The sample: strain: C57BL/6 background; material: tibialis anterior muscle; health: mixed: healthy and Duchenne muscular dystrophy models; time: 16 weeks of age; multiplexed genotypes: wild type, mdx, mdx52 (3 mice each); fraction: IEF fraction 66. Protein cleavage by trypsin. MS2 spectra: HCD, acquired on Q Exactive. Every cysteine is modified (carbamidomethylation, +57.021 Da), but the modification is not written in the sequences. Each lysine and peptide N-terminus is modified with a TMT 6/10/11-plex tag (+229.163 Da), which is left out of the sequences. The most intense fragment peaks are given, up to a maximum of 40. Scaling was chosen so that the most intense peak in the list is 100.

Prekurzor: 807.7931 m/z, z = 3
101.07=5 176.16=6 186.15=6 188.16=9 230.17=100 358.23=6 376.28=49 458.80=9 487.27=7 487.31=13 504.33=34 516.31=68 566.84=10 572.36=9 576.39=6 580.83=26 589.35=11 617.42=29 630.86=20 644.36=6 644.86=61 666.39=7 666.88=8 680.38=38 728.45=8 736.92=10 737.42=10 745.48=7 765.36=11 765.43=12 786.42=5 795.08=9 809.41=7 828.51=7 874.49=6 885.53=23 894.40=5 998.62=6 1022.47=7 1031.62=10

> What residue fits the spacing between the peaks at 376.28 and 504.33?
That is a gap of 128.05, so it matches glutamine (Q) (residue mass 128.06).

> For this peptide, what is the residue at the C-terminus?
That is lysine (K).

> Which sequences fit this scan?
  SKIEDEQALGM[+15.9949]QLQK | 0.99

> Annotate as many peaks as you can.
376.28 y1; 504.33 y2; 617.42 y3; 745.48 y4; 458.80 b4^2+; 1031.62 b5; 516.31 b5^2+; 580.83 b6^2+; 644.86 b7^2+; 680.38 b8^2+; 736.92 b9^2+; 765.43 b10^2+; 487.31 y2-17; 728.45 y4-17; 828.51 y5-64; 885.53 y6-64; 998.62 y7-64; 809.41 y12-17^2+; 101.07 immonium Q; 230.17 cleaved tag; 737.42 b9^2+ iso1

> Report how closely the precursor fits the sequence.
The calculated m/z comes out at 807.7924, for an error of +0.9 ppm.

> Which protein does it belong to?
Myosin-4 (Myh4, Q5SX39), residues 1096 to 1110 (not unique: other genes encoding it, 1).

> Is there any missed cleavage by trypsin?
Count: 1. Location: after K2.